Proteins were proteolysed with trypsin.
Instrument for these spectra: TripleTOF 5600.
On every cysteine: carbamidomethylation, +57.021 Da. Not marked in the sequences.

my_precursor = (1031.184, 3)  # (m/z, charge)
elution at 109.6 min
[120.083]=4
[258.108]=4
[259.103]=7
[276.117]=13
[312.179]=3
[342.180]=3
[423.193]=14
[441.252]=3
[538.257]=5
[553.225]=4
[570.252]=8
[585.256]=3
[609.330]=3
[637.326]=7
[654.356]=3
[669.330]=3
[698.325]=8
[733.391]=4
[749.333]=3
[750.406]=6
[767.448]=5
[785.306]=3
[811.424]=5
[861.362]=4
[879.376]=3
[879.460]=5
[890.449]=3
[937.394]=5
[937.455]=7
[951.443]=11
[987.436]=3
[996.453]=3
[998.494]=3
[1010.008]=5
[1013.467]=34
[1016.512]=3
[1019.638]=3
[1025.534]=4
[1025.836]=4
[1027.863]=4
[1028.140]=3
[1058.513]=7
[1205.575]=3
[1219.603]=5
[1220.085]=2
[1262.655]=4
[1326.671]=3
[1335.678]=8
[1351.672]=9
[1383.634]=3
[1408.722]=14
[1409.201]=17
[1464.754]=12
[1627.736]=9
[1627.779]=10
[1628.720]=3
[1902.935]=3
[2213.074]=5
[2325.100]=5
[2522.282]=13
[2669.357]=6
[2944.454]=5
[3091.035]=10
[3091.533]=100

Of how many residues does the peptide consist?
27 residues in total.

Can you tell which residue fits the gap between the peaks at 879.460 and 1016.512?
It works out to 137.052, which fits histidine (H) (residue mass 137.059).

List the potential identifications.
VGGINNVLPDKEDIPEQEQHPLVFFQE (99%)

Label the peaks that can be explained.
y2 276.117
y3 423.193
y4 570.252
y5 669.330
y7 879.460
y8 1016.512
y10++ 637.326
y13 1627.779
y19 2325.100
y20++ 1219.603
b5 441.252
b7 654.356
b8 767.448
b13 1351.672
b14 1464.754
b20 2213.074
b23 2522.282
b24 2669.357
b25++ 1408.722
b26 2944.454
y2-H2O 258.108
y4-NH3 553.225
y8-H2O 998.494
b6-NH3 538.257
b8-NH3 750.406
b24-NH3++ 1326.671
p 3091.533
internal-INN 342.180
imm(F) 120.083

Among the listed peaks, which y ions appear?
y2, y3, y4, y5, y7, y8, y10, y13, y19 and y20.

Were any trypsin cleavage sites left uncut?
1 skipped, after K11.

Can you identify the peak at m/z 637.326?
You are looking at y10++ at m/z 637.326, which corresponds to the last 10 residues (EQHPLVFFQE), charge 2+.